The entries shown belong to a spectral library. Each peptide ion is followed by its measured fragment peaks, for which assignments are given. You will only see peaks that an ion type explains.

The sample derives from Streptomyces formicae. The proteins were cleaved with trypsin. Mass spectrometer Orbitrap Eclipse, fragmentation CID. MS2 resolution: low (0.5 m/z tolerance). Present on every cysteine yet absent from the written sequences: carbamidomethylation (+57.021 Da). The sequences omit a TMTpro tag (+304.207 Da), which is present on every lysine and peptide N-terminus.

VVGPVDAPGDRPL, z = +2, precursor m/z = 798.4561
725.43: 100 y7
871.50: 81 b6
1192.64: 36 y12
684.39: 26 b11²⁺
1211.67: 23 b10
404.30: 22 b1
1093.54: 22 y11
385.21: 17 y3
503.37: 17 b2
726.47: 14 y7 M+1
789.45: 14 precursor-H2O²⁺
942.50: 11 b7
560.42: 9 b3
1193.70: 8 y12 M+1
1036.52: 8 y10
376.27: 8 a1
840.42: 6 y8
756.61: 5 b5
707.31: 5 y7-H2O
872.55: 4 b6 M+1
1094.46: 3 y11 M+1
Confidence: confident, 99%

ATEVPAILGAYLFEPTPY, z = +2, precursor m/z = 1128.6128
1779.96: 100 y16 or b14
1650.95: 39 y15 or b13
477.26: 33 b2 or y4
1390.80: 24 b11
606.27: 19 y5 or b3
1503.81: 19 b12
1551.74: 17 y14
1977.96: 16 b16
866.43: 15 y7
705.39: 15 b4
1099.63: 14 b8
986.52: 14 b7
1227.70: 13 b10
1029.42: 11 y8
1270.56: 9 y11
1157.50: 8 y10
753.36: 6 y6
1978.97: 4 b16 M+1
1228.65: 4 b10 M+1
1156.76: 3 b9
1383.83: 3 y12
987.57: 2 b7 M+1
1391.86: 2 b11 M+1
1485.87: 2 b12-H2O
1082.45: 2 y9-H2O
Confidence: confident, 99%

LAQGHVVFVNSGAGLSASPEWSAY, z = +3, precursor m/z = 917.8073
1001.02: 100 b18²⁺
877.96: 100 b15²⁺
839.42: 54 y7
752.33: 45 y6
997.49: 44 y9
840.32: 34 y7 M+1
792.94: 26 b13²⁺
1167.49: 14 y11
1168.45: 13 y11 M+1
1132.12: 10 y22²⁺
868.90: 9 b15-H2O²⁺
Confidence: confident, 99%

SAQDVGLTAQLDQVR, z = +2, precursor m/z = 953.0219
1199.67: 100 y11
706.36: 85 b4
1100.62: 59 y10
1503.81: 55 b12
805.43: 33 b5
1314.70: 31 y12
402.26: 24 y3
930.59: 20 y8
975.56: 19 b7
943.98: 19 precursor-H2O²⁺
1513.78: 16 y14
1730.85: 15 b14
392.22: 14 b1
862.46: 14 b6
829.46: 13 y7
758.39: 11 y6
1442.76: 11 y13
1076.63: 11 b8
1275.68: 11 b10
1043.64: 10 y9
1504.80: 10 b12 M+1
1388.69: 10 b11
591.29: 9 b3
1147.57: 9 b9
630.43: 8 y5
463.26: 8 b2
1101.64: 7 y10 M+1
688.33: 6 b4-H2O
1514.73: 6 y14 M+1
1058.58: 4 b8-H2O
1485.82: 4 b12-H2O
563.38: 4 a3
1731.85: 3 b14 M+1
1315.67: 3 y12 M+1
806.34: 3 b5 M+1
759.44: 3 y6 M+1
Confidence: confident, 99%